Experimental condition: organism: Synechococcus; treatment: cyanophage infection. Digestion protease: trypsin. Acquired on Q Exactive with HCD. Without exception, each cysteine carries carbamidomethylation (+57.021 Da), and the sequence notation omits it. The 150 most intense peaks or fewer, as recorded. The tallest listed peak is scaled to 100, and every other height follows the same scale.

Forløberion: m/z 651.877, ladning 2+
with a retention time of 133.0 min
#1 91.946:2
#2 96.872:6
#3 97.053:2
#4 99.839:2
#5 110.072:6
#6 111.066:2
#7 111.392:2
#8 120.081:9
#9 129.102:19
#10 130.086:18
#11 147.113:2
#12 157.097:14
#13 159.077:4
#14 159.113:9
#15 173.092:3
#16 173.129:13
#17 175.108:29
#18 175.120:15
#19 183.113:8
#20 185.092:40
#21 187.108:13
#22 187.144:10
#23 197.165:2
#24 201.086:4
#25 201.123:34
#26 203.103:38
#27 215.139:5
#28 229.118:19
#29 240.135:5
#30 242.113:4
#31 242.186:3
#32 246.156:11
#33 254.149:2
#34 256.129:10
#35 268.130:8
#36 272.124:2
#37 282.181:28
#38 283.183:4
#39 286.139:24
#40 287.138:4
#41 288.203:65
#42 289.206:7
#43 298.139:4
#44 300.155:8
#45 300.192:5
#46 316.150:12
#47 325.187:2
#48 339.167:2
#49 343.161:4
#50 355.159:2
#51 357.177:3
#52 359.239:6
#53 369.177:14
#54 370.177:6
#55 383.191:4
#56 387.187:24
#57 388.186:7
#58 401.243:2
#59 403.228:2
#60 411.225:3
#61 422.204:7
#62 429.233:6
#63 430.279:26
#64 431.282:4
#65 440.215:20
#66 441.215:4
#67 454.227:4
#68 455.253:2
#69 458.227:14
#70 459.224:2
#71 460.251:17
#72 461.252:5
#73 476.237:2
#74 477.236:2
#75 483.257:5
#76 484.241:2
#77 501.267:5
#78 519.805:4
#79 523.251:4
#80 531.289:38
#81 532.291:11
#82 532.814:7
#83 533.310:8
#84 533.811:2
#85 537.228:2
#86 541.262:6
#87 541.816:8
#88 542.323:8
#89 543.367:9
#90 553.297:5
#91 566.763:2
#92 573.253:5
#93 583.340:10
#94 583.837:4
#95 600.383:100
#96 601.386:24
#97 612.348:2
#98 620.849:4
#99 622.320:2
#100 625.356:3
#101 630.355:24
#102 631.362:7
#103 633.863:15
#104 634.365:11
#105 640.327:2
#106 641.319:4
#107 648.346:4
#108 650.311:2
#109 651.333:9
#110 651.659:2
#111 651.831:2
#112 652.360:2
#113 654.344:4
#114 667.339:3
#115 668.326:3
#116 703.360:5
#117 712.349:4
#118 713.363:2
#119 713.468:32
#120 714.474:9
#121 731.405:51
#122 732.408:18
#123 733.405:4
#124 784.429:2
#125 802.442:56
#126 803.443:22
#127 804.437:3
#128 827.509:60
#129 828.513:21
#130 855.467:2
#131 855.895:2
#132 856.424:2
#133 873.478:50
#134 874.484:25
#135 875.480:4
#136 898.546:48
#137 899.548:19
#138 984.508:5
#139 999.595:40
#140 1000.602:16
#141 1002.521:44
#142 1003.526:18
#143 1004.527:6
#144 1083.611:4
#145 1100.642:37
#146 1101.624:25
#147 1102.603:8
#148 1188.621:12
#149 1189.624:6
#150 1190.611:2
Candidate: TTTTANLGIALAR
Confidence in the match: 99%
Calculated monoisotopic mass: 1301.7303 Da | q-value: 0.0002 | Stretches of unproven order: none
Peak labels: 175.120 = y1; 246.156 = y2; 359.239 = y3; 430.279 = y4; 543.367 = y5; 600.383 = y6; 713.468 = y7; 827.509 = y8; 898.546 = y9; 999.595 = y10; 1100.642 = y11; 203.103 = b2; 476.237 = b5; 703.360 = b7; 1083.611 = y11-NH3; 541.816 = y11-H2O++; 185.092 = b2-H2O; 286.139 = b3-H2O; 387.187 = b4-H2O; 458.227 = b5-H2O; 573.253 = b6-NH3; 175.108 = a2; 173.092 = TA internal; 287.138 = TAN internal; 388.186 = TTAN internal; 431.282 = y4 M+1; 542.323 = y11-H2O++ M+1; 601.386 = y6 M+1; 714.474 = y7 M+1; 828.513 = y8 M+1; 899.548 = y9 M+1; 1000.602 = y10 M+1
Likely interfering peptide: ISVEAATVAGDIR, charge 2, m/z 651.36; its peaks: 201.123 = b2; 288.203 = y2; 300.192 = b3; 403.228 = y3; 429.233 = b4; 460.251 = y4; 531.289 = y5; 630.355 = y6; 731.405 = y7; 802.442 = y8; 873.478 = y9; 1002.521 = y10; 1188.621 = y12